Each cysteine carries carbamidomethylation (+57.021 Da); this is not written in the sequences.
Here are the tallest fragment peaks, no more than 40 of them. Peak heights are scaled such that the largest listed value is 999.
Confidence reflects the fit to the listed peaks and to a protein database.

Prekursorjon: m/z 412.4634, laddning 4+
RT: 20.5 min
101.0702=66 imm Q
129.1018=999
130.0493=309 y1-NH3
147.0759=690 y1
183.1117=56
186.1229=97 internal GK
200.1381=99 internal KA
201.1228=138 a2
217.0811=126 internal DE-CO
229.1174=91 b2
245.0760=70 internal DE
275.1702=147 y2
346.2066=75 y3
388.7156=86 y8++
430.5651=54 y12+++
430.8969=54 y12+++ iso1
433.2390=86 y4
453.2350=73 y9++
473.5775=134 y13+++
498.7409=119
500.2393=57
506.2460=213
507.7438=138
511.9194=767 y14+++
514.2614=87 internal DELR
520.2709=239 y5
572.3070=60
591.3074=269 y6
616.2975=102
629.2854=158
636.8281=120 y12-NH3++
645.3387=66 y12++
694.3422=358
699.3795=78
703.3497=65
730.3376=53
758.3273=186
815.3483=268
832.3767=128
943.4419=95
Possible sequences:
  LDELRDEGKASSAKQ - 0.99
Modifications: none
Molecular formula: C67H115N21O27
Bonds covered: 11 of 14
Protein match: Albumin (ALB, P02768)
Measured neutral mass: 1645.824 Da

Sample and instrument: Taxonomy: Homo sapiens. Method used for fragmentation: HCD.